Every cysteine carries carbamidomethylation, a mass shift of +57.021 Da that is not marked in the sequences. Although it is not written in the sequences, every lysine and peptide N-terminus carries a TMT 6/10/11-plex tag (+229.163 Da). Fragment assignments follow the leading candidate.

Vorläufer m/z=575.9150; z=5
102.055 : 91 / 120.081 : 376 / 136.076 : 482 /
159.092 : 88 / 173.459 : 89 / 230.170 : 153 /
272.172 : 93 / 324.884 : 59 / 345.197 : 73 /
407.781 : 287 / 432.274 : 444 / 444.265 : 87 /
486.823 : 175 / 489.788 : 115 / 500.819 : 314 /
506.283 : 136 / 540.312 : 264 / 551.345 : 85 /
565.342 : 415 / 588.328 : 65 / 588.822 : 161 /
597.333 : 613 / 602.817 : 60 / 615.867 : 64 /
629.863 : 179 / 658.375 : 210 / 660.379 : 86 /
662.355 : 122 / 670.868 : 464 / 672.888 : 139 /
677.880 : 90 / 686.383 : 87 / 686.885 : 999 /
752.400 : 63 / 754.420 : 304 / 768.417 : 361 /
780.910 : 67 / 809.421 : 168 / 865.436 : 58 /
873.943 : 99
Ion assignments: 272.172 = y2, 506.283 = y4, 432.274 = y5 2+, 489.788 = y6 2+, 540.312 = y7 2+, 597.333 = y8 2+, 670.868 = y9 2+, 752.400 = y10 2+, 780.910 = y11 2+, 809.421 = y12 2+, 873.943 = y13 2+, 407.781 = b3 2+, 500.819 = b4 2+, 565.342 = b5 2+, 629.863 = b6 2+, 658.375 = b7 2+, 686.885 = b8 2+, 768.417 = b9 2+, 588.328 = y8-H2O 2+, 588.822 = y8-NH3 2+, 662.355 = y9-NH3 2+, 865.436 = y13-NH3 2+, 677.880 = b8-H2O 2+, 102.055 = immonium E, 120.081 = immonium F, 136.076 = immonium Y, 159.092 = immonium W, 230.170 = tag ion
Top hit: LKNWEEGGYFNTDKPHPR
Reliability: 99%
Other contenders: none
Modifications: only the fixed ones
Molecular formula: C123[13C]12H202N31[15N]3O35
Monoisotopic mass: 2874.5385 Da
Mass error: +0.0 ppm
Explained intensity: 84%
Backbone bonds with an ion: 13 of 17
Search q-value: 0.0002
Species: Homo sapiens

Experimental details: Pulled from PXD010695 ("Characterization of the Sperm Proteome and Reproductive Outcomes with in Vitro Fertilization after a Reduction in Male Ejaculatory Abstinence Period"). The analysed material came from Homo sapiens. Conditions of this sample: material: sperm from semen; clinical group: normal. Enzymatic digestion was performed using trypsin. Setup: Orbitrap Fusion, HCD.